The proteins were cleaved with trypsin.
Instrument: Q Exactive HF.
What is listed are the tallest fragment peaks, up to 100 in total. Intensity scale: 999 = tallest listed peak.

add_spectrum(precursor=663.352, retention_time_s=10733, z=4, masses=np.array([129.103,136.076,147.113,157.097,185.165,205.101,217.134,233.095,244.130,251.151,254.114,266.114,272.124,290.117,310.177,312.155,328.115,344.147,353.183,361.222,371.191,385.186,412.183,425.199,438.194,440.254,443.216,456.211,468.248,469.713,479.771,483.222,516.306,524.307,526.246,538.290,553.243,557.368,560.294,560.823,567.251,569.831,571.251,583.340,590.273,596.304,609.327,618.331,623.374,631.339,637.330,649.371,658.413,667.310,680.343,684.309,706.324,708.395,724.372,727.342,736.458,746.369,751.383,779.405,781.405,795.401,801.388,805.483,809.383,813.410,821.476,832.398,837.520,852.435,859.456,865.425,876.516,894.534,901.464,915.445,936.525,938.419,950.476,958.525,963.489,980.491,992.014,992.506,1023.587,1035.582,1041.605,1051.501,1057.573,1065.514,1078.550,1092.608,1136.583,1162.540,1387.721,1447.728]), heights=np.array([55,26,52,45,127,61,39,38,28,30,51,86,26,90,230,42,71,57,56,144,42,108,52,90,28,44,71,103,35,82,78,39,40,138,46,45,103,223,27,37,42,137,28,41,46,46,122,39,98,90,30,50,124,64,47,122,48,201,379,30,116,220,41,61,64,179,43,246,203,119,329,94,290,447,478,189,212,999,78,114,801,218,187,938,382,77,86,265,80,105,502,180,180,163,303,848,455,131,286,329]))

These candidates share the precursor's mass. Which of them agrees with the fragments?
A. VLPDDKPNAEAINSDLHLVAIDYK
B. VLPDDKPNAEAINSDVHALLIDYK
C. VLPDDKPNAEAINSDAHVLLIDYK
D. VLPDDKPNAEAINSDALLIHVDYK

A
b and y ions with a match: 14 for A, 8 for B, 8 for C and 7 for D.

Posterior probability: 99%
Matched peaks:
- 129.103: y(1)-H2O
- 136.076: immonium Y
- 147.113: y(1)
- 185.165: a(2)
- 254.114: int AEA-H2O
- 272.124: int AEA
- 310.177: y(2)
- 328.115: int PDD
- 412.183: int PNAE
- 425.199: y(3)
- 456.211: int PDDK
- 479.771: y(8)++
- 483.222: int PNAEA
- 538.290: y(4)
- 596.304: int PNAEAI
- 609.327: y(5)
- 680.343: b(13)-H2O++
- 708.395: y(6)
- 813.410: y(22)+++
- 821.476: y(7)
- 915.445: b(17)++
- 950.476: b(9)
- 958.525: y(8)
- 963.489: b(18)-NH3++
- 992.014: y(18)++
- 1387.721: y(12)
- 1447.728: b(14)-NH3
Probably mixed in: EGPFGTLVYTIK (2+), giving y(4) 524.307, y(5) 623.374, y(6) 736.458, y(8) 894.534